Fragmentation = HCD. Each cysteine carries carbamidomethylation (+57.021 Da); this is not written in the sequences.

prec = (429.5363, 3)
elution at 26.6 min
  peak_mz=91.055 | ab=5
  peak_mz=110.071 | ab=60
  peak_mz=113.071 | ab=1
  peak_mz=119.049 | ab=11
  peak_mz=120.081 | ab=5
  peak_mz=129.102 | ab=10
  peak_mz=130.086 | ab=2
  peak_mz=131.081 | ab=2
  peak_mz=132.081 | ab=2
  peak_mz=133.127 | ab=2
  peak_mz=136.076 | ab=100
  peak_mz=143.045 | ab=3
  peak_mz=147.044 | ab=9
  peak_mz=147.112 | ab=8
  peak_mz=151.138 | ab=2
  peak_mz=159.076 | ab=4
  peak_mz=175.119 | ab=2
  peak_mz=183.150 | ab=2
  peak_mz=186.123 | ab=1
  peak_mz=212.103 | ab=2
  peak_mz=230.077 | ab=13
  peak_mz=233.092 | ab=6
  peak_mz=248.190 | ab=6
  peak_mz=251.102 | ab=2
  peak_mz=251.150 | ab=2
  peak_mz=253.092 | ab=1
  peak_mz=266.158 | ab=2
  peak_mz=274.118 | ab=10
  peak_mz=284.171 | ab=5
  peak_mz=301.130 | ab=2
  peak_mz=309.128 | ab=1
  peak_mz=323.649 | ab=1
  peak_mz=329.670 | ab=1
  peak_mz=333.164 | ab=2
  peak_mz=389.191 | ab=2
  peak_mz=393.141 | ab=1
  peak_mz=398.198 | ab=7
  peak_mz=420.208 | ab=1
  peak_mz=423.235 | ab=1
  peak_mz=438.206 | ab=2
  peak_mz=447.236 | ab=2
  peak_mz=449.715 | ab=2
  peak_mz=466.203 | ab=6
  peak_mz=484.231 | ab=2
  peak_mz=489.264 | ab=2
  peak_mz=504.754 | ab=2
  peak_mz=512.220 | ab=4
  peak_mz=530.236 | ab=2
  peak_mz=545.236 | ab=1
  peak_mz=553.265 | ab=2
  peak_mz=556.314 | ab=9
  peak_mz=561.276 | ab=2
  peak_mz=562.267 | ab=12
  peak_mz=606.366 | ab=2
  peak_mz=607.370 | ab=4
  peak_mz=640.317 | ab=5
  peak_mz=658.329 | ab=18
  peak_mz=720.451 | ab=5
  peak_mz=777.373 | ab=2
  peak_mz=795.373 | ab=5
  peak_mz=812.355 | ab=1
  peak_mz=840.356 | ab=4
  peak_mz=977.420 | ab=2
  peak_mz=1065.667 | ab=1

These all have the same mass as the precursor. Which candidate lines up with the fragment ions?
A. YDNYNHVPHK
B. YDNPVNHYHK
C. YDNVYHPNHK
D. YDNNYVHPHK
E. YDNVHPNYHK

Candidate E, YDNVHPNYHK.

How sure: confident, 99%
Annotated peaks: 110.071 imm. H, 129.102 y1-H2O, 130.086 y1-NH3, 136.076 imm. Y, 147.112 y1, 212.103 int PN, 230.077 int DN, 251.102 a2, 266.158 y2-H2O, 284.171 y2, 301.130 int YH, 329.670 y5^2+, 393.141 b3, 398.198 y6^2+, 447.236 y3, 466.203 int DNVH, 504.754 y8^2+, 553.265 y9-H2O^2+, 561.276 y4, 562.267 y9^2+, 658.329 y5, 840.356 b7